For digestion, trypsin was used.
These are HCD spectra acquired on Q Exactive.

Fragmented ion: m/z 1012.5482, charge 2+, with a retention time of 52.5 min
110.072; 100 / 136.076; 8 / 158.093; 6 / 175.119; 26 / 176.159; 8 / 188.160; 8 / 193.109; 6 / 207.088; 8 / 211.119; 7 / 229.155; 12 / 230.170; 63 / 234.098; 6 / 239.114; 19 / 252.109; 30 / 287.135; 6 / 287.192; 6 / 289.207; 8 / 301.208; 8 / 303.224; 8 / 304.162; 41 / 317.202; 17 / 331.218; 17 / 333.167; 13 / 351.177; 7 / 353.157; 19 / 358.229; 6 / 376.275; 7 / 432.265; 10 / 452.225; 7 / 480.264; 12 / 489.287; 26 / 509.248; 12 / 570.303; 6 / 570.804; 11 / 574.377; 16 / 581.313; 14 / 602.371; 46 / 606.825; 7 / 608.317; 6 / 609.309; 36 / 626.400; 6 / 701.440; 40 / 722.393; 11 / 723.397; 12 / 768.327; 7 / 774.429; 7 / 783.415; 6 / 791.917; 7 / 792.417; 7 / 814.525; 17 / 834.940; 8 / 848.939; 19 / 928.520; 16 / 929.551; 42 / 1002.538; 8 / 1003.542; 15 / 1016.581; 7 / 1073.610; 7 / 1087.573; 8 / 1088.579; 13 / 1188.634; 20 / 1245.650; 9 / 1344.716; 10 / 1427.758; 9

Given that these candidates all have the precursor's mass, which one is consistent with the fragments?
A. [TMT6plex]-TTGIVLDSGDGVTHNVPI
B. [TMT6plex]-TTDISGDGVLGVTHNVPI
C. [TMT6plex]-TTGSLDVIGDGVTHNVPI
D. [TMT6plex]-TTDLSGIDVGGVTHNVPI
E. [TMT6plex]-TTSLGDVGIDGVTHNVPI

Answer: A, [TMT6plex]-TTGIVLDSGDGVTHNVPI. Matching b and y ions: 15 for A, 8 for B, 11 for C, 8 for D and 9 for E.

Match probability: 0.99
Labelled peaks: 229.155 y2, 331.218 b1, 432.265 b2, 489.287 b3, 602.371 b4, 701.440 b5, 814.525 b6, 929.551 b7, 1016.581 b8, 1073.610 b9, 1188.634 b10, 1245.650 b11, 1344.716 b12, 791.917 b14^2, 848.939 b15^2, 1427.758 b13-H2O, 303.224 a1, 574.377 a4, 1003.542 precursor-H2O^2, 211.119 internal-TH-CO, 239.114 internal-TH, 252.109 internal-HN, 351.177 internal-HNV, 353.157 internal-THN, 452.225 internal-VTHN, 110.072 immonium H, 230.170 cleaved tag, 792.417 b14^2+i